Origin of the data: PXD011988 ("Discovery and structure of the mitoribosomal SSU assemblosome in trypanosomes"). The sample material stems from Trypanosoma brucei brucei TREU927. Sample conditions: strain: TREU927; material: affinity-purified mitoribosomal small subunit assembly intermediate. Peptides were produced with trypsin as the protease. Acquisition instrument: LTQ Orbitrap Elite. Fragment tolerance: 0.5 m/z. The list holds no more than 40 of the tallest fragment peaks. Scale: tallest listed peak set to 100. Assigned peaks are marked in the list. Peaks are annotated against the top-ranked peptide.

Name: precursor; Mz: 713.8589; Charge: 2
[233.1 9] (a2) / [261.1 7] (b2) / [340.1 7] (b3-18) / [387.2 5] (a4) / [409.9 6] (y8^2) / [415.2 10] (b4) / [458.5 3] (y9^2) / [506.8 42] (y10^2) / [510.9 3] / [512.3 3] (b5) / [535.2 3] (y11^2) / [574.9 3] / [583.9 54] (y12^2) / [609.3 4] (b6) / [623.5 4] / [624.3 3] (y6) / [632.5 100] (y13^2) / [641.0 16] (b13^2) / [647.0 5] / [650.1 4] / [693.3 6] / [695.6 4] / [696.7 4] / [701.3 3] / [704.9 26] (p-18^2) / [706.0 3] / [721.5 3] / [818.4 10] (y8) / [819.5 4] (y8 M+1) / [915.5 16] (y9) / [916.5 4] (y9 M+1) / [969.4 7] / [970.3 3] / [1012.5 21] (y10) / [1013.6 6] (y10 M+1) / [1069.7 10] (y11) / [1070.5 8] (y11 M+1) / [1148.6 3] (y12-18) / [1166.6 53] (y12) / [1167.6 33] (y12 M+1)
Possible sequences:
  YPPGPPPPPGAHDK (confident, 99%)
Chemical formula: C67H95N17O18
Monoisotopic mass: 1425.7041 Da
Backbone bonds with an ion: 8 of 13
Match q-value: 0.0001
Measured neutral mass: 1425.703 Da
Order not fixed by the main ion series: P9-D13